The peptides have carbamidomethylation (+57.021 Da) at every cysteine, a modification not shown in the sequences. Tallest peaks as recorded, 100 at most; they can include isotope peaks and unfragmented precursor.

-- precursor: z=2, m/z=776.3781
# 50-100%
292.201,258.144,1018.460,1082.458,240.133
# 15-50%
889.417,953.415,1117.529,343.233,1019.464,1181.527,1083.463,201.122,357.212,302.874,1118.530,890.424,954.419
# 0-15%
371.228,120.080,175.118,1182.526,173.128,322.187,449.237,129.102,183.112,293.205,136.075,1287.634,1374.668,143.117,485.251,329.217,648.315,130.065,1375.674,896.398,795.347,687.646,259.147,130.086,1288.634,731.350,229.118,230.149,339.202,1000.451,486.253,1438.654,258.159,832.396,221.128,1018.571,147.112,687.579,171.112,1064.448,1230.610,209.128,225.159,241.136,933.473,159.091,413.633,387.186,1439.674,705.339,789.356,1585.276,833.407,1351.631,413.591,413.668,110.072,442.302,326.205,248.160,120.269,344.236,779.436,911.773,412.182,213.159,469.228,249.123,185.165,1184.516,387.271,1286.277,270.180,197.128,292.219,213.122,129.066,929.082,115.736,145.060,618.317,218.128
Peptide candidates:
1. ISGLVEGTM[+15.9949]YYFR (confidence 0.99)
Elemental formula: C71H106N16O21S; Theoretical neutral mass: 1550.7439 Da; Explained intensity: 70%; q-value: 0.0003; Source protein: Titin (Ttn, A2ASS6); Location: 31387-31399; Taxon: Mus musculus; Observed mass: 1550.742 Da; Residues the ladder does not order: none
Peak identities: 175.118: y1+ | 322.187: y2+ | 485.251: y3+ | 648.315: y4+ | 795.347: y5+ | 896.398: y6+ | 953.415: y7+ | 1082.458: y8+ | 1181.527: y9+ | 1351.631: y11+ | 1438.654: y12+ | 201.122: b2+ | 258.144: b3+ | 371.228: b4+ | 731.350: y5-CH4SO+ | 832.396: y6-CH4SO+ | 889.417: y7-CH4SO+ | 1018.460: y8-CH4SO+ | 1064.448: y8-H2O+ | 1117.529: y9-CH4SO+ | 1230.610: y10-CH4SO+ | 1287.634: y11-CH4SO+ | 1374.668: y12-CH4SO+ | 183.112: b2-H2O+ | 240.133: b3-H2O+ | 173.128: a2+ | 230.149: a3+ | 343.233: a4+ | 270.180: int(GLV) | 357.212: int(SGLV) | 387.186: int(VEGT) | 120.080: immonium F | 136.075: immonium Y | 241.136: b3-H2O+ iso1 | 259.147: b3+ iso1 | 344.236: a4+ iso1 | 486.253: y3+ iso1 | 833.407: y6-CH4SO+ iso1 | 890.424: y7-CH4SO+ iso1 | 954.419: y7+ iso1 | 1019.464: y8-CH4SO+ iso1 | 1083.463: y8+ iso1 | 1118.530: y9-CH4SO+ iso1 | 1182.526: y9+ iso1 | 1288.634: y11-CH4SO+ iso1 | 1375.674: y12-CH4SO+ iso1

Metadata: The sample derives from Mus musculus. Sample details: treatment: anti-MCCA antibody pull-down. The digestion used trypsin. Spectra from Q Exactive, fragmentation method HCD.